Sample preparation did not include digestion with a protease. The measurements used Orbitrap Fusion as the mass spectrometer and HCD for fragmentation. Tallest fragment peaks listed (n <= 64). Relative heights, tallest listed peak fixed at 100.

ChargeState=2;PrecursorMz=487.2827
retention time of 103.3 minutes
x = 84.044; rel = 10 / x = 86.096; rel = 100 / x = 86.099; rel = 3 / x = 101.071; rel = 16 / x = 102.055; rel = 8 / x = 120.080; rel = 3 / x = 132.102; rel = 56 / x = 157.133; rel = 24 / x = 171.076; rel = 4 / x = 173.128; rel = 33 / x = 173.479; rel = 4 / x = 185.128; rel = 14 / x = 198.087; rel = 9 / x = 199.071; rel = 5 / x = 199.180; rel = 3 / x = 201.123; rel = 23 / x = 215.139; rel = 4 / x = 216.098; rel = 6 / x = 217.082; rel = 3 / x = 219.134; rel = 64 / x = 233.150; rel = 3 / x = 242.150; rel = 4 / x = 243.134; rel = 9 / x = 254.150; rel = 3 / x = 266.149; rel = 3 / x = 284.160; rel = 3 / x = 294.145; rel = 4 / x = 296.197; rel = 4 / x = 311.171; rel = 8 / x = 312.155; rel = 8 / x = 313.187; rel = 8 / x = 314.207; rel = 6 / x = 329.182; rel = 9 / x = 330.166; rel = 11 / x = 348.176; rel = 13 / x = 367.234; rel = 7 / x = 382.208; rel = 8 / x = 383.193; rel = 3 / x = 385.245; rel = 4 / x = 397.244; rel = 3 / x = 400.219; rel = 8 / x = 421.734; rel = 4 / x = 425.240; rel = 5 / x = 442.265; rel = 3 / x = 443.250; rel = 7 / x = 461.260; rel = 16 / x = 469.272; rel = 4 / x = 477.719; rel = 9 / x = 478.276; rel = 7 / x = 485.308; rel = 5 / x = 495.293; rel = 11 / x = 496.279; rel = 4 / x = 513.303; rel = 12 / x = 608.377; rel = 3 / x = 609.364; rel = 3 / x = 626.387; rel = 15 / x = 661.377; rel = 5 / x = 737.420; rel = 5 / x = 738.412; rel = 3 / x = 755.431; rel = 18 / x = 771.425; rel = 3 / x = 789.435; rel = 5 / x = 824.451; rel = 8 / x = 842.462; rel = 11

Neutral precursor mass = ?
972.551 Da, from (m/z − 1.00728) × 2.

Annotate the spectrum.
132.102 = y(1) +L; 219.134 = y(2) +S; 348.176 = y(3) +E; 461.260 = y(4) +L; 661.377 = y(6) +SL; 789.435 = y(7) +Q; 185.128 = b(2) +AL; 313.187 = b(3) +Q; 400.219 = b(4) +S; 513.303 = b(5) +L; 626.387 = b(6) +L; 755.431 = b(7) +E; 842.462 = b(8) +S; 201.123 = y(2)-H2O; 330.166 = y(3)-H2O; 443.250 = y(4)-H2O; 771.425 = y(7)-H2O; 382.208 = b(4)-H2O; 383.193 = b(4)-NH3; 495.293 = b(5)-H2O; 496.279 = b(5)-NH3; 608.377 = b(6)-H2O; 609.364 = b(6)-NH3; 737.420 = b(7)-H2O; 824.451 = b(8)-H2O; 157.133 = a(2); 485.308 = a(5); 478.276 = precursor-H2O²⁺; 198.087 = int(QS-H2O); 199.071 = int(ES-H2O); 215.139 = int(LE-CO); 216.098 = int(QS); 217.082 = int(ES); 242.150 = int(LQ); 243.134 = int(LE); 296.197 = int(SLL-H2O); 311.171 = int(LQS-H2O); 314.207 = int(SLL); 329.182 = int(LQS); 442.265 = int(LQSL); 84.044 = immonium E-H2O; 86.096 = immonium L/I; 101.071 = immonium Q; 102.055 = immonium E

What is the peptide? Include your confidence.
ALQSLLESL
Confidence in the match: almost certain

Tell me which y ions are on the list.
y1, y2, y3, y4, y6 and y7.